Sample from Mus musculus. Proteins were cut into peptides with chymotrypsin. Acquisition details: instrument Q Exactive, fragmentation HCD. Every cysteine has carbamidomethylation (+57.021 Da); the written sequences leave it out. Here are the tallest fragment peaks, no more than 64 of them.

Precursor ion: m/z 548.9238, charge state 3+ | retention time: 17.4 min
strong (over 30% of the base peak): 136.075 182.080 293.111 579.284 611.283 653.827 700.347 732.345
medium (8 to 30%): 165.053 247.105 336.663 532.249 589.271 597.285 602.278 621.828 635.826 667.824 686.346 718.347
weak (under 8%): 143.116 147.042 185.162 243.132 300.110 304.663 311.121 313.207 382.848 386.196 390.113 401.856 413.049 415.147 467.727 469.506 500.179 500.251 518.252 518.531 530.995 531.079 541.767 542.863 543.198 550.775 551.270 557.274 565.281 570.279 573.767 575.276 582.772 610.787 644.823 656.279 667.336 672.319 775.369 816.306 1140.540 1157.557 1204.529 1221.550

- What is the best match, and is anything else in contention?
  RRPM[Oxidation]DVYETGIEY
Match confidence: 98%
Also possible: none

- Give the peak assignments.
  y1	182.08
y2	311.12
b2	313.21
b5	672.32
b5^2	336.66
b6^2	386.20
b7^2	467.73
b8^2	532.25
b9^2	582.77
b10	1221.55
b10^2	611.28
b11^2	667.82
b12^2	732.35
y2-H2O	293.11
b9-H2O^2	573.77
b10-CH4SO	1157.56
b10-NH3	1204.53
b10-H2O^2	602.28
internal IE	243.13
Y immonium	136.08

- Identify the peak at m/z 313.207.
  The signal at m/z 313.207 corresponds to b2, namely the first 2 residues (RR), charge 1+.

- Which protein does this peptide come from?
  ADAMTS-like protein 2 (Adamtsl2, Q7TSK7), residues 287 to 299.

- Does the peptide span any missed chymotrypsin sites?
  1 left uncut: after Y7.

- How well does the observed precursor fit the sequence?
  A theoretical m/z of 548.9277 puts the error at -7.2 ppm.